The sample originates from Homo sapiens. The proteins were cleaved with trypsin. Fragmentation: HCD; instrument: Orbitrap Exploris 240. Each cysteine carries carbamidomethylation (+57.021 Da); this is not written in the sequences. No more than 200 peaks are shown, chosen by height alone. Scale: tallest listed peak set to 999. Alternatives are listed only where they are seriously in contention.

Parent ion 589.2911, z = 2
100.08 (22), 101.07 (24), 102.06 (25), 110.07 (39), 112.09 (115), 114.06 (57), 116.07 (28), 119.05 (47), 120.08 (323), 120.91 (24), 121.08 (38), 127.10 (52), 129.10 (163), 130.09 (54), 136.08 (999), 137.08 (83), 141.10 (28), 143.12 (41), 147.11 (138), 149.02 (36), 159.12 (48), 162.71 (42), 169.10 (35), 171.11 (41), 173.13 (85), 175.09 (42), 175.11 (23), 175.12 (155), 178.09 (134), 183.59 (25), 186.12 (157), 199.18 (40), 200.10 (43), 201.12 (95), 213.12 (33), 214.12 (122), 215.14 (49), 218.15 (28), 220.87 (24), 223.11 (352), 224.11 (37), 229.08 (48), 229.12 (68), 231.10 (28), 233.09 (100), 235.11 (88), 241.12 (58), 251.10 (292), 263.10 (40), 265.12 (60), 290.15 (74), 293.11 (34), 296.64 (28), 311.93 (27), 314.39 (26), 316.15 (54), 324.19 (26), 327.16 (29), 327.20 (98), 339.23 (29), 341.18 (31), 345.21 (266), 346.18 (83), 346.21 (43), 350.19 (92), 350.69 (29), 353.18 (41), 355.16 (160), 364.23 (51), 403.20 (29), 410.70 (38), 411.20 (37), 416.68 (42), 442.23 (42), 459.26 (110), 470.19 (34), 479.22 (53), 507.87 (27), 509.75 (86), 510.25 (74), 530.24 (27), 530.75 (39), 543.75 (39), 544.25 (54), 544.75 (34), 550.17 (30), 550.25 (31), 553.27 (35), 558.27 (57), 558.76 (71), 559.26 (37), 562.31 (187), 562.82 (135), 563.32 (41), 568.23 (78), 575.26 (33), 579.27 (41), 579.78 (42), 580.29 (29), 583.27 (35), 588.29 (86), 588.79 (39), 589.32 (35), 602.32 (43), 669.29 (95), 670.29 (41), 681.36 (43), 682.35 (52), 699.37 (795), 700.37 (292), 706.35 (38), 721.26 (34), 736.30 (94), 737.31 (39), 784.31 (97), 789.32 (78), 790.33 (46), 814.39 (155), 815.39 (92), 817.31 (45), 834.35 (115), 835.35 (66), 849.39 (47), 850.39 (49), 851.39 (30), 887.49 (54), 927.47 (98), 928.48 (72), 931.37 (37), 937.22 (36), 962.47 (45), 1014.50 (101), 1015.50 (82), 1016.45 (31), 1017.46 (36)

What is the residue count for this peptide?
10 residues.

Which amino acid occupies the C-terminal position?
The residue is lysine (K).

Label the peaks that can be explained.
147.11,y1 +K
345.21,y3 +PT
459.26,y4 +N
602.32,y5 +E[Methyl]
699.37,y6 +P
350.19,y6 2+
814.39,y7 +D
927.47,y8 +L
251.10,b2 +YS
479.22,b4 +LD
129.10,y1-H2O
130.09,y1-NH3
327.20,y3-H2O
442.23,y4-NH3
681.36,y6-H2O
341.18,y6-H2O 2+
233.09,b2-H2O
346.18,b3-H2O
223.11,a2
580.29,precursor-H2O 2+
173.13,internal SL-CO
201.12,internal SL
213.12,internal PE[Methyl]-CO
229.12,internal LD
241.12,internal PE[Methyl]
316.15,internal SLD
355.16,internal PE[Methyl]N
470.19,internal DPE[Methyl]N
136.08,Y immonium
137.08,Y immonium iso1
224.11,a2 iso1
346.21,y3 iso1
350.69,y6 2+ iso1
700.37,y6 iso1
815.39,y7 iso1
928.48,y8 iso1

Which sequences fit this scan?
1. YSLDPE[Methyl]NPTK | fairly confident, 90%

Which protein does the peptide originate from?
Large ribosomal subunit protein uL22 (RPL17, P18621), residues 4 to 13.

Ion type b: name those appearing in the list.
b2 and b4.